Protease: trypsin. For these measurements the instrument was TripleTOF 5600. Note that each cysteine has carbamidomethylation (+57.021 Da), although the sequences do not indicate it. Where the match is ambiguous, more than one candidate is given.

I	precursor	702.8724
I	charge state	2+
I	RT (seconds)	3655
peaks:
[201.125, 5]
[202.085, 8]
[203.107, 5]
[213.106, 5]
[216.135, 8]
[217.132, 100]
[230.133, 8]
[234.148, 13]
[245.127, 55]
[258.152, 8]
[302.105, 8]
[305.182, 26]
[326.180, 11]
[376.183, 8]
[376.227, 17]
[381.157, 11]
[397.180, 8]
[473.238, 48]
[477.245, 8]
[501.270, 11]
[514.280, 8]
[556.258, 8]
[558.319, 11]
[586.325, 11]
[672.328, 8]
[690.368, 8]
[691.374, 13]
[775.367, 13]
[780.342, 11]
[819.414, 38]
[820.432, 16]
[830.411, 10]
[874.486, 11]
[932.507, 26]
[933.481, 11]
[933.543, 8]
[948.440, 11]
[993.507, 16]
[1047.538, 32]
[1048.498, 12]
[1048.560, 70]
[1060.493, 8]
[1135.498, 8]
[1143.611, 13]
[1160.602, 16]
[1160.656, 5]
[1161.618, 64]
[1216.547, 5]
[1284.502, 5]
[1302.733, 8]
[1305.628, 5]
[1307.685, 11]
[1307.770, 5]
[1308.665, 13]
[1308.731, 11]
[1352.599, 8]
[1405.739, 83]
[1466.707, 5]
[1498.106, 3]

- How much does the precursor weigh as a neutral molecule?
  Take the m/z, subtract 1.00728, multiply what remains by 2, and you get 1403.730 Da.

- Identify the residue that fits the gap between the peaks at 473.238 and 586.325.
  Difference 113.087, in line with leucine or isoleucine (L/I) (residue mass 113.084).

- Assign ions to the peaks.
  y2 +SK at 234.148; y3 +A at 305.182; y7 at 690.368; y8 +E at 819.414; y9 +L at 932.507; y10 +D at 1047.538; y11 +I at 1160.602; y12 +F at 1307.685; b2 +PF at 245.127; b4 +ID at 473.238; b5 +L at 586.325; y2-H2O at 216.135; y11-NH3 at 1143.611; a2 at 217.132

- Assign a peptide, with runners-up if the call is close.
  {"PFIDLESNLAASK": "firm"}

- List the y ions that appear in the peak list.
  y2, y3, y7, y8, y9, y10, y11 and y12.

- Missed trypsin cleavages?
  Missed cleavages: none.